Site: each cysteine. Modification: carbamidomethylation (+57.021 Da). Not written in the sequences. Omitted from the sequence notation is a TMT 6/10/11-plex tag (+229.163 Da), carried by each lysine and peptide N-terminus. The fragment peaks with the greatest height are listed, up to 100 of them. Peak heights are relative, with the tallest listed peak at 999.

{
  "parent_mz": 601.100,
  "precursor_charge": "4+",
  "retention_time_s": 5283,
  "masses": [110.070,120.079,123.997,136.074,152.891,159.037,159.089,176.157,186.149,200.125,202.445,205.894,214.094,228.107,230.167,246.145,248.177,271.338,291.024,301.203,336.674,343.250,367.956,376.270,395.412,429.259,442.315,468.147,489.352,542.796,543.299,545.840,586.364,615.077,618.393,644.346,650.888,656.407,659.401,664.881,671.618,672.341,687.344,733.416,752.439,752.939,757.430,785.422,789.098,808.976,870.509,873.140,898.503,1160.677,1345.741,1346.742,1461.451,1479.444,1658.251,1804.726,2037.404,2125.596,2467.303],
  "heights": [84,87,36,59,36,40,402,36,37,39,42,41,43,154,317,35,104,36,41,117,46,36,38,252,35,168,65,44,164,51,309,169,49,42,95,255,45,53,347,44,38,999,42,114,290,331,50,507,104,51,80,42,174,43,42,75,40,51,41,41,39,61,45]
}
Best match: AQNELIWNIKDELK (0.99)
PTMs: only the fixed ones
Calculated monoisotopic mass: 2400.3985 Da
Cleavages seen: 12 of 13
Protein match: Poly [ADP-ribose] polymerase 1 (Parp1, P11103)
Taxon: Mus musculus
Ions assigned: 376.270 y1 +K, 489.352 y2 +L, 618.393 y3 +E, 733.416 y4 +D, 545.840 y5²⁺ +K, 659.401 y7²⁺ +NI, 752.439 y8²⁺ +W, 808.976 y9²⁺ +I, 301.203 b1 +A, 429.259 b2 +Q, 543.299 b3 +N, 672.341 b4 +E, 785.422 b5 +L, 898.503 b6 +I, 650.888 y7-NH3²⁺, 644.346 a4, 757.430 a5, 870.509 a6, 586.364 int(IKD), 159.089 W immonium, 230.167 cleaved tag, 752.939 y8²⁺ iso1

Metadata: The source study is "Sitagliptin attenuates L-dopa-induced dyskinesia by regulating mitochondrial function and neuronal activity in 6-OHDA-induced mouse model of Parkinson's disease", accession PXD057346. The sample under study is from Mus musculus. Enzyme used for proteolysis: trypsin. Data were collected with HCD fragmentation on Orbitrap Exploris 240.